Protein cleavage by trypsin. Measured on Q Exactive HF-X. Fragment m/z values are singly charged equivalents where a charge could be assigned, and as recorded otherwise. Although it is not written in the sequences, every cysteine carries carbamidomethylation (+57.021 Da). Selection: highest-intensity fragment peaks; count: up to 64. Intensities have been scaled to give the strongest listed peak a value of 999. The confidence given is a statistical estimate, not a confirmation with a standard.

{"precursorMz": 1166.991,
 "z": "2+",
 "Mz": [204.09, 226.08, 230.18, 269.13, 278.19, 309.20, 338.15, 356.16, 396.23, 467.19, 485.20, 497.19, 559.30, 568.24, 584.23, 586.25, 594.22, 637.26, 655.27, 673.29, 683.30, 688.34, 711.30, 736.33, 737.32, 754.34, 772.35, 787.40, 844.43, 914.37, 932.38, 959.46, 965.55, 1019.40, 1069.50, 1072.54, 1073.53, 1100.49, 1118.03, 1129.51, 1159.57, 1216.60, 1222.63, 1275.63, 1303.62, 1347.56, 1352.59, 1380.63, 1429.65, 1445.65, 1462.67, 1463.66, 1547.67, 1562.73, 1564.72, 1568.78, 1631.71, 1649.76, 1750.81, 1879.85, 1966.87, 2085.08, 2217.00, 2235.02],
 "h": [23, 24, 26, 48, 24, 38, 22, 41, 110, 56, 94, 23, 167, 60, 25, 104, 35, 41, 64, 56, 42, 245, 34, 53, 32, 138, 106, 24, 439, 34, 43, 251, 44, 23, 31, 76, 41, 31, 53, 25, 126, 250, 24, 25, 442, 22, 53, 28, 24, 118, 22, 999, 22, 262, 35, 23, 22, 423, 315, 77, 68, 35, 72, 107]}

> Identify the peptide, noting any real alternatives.
- AS[+79.9663]QSETSVCSGSLDGVEYSQR[+6.0201], probable, 85%
- ASQS[+79.9663]ETSVCSGSLDGVEYSQR[+6.0201], outside chance, 10%

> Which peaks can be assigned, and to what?
269.13 → b3-H3PO4
309.20 → y2
356.16 → b4-H3PO4
396.23 → y3
485.20 → b5-H3PO4
559.30 → y4
586.25 → b6-H3PO4
673.29 → b7-H3PO4
688.34 → y5
772.35 → b8-H3PO4
787.40 → y6
844.43 → y7
932.38 → b9-H3PO4
959.46 → y8
1072.54 → y9
1159.57 → y10
1216.60 → y11
1303.62 → y12
1445.65 → y13-H2O
1463.66 → y13
1547.67 → b16-H3PO4
1562.73 → y14
1649.76 → y15
1750.81 → y16
1879.85 → y17
1966.87 → y18

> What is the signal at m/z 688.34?
The ion y5 gives the peak at m/z 688.34; it corresponds to the last 5 residues (EYSQR), charge 1+.

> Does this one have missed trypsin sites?
No missed cleavages.